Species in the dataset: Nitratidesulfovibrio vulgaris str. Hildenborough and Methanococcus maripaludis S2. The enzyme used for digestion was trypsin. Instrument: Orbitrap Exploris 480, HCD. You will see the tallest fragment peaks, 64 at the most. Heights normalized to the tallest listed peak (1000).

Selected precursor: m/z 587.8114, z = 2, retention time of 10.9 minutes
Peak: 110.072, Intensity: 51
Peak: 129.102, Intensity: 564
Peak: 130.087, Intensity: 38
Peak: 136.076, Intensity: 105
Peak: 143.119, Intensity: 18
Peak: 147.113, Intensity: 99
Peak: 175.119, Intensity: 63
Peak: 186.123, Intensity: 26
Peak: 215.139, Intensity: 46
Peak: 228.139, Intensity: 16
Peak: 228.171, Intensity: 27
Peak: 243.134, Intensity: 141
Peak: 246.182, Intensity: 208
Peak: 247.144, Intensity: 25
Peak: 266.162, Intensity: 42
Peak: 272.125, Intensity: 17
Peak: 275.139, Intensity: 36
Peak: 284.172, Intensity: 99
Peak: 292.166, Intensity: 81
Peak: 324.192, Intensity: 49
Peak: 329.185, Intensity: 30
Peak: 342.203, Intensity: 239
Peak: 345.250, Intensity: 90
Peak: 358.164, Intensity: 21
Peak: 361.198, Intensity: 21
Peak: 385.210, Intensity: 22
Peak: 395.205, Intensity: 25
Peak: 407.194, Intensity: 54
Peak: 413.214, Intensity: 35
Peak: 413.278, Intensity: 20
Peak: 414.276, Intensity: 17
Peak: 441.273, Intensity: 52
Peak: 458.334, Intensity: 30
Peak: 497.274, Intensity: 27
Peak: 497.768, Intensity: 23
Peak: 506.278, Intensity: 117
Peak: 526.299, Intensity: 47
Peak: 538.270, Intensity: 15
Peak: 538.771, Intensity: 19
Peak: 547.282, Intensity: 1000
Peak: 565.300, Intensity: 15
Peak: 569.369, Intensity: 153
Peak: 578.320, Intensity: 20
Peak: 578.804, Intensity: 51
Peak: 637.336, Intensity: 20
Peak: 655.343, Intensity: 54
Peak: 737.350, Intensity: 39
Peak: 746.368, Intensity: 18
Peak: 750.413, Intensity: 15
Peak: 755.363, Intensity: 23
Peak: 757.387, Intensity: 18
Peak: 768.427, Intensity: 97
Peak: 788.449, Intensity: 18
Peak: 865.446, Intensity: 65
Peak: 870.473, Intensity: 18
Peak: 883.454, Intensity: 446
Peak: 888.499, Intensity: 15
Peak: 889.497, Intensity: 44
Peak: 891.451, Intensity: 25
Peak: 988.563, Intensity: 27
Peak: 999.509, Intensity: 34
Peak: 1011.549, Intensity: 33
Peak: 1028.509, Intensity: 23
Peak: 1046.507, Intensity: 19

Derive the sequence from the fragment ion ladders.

A precursor at m/z 587.8114 with charge 2+ means a neutral mass of 1173.608 Da.

y series from the C-terminal end, starting value H2O + H+ (19.018):
y1 147.113: +128.095 = K
y2 284.172: +137.059 = H
y3 413.214: +129.042 = E
y4 526.299: +113.085 = L/I
y5 655.343: +129.044 = E
y6 768.427: +113.084 = L/I
y7 883.454: +115.027 = D
y8 1011.549: +128.095 = K
How far from the last y ion to MH+? 163.07 = Y

In the b series, reading runs from the N-terminus and begins at a proton (1.007):
b2 292.166: +291.159 = tentatively K + Y, order unknown
b3 407.194: +115.028 = D
b(n) 891.451: +484.257 = an unassigned stretch
b(n) 1028.509: +137.058 = H
From: last b ion; to: whole peptide (MH+ - H2O); difference: 128.10 = K

Peptide match YKDLEIEHK; calc. mass 1173.603 Da. The ladders do not distinguish L from I.

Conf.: 0.99
Peaks accounted for:
129.102,y1-H2O
883.454,y7
506.278,y8 2+
136.076,immonium Y
284.172,y2
147.113,y1
768.427,y6
292.166,b2
865.446,y7-H2O
655.343,y5
407.194,b3
578.804,prec-H2O 2+
110.072,immonium H
526.299,y4
266.162,y2-H2O
130.087,y1-NH3
275.139,b2-NH3
413.214,y3
1011.549,y8
497.274,y8-H2O 2+
395.205,y3-H2O
891.451,b7
497.768,y8-NH3 2+
1028.509,b8
358.164,internal-DLE
637.336,y5-H2O
750.413,y6-H2O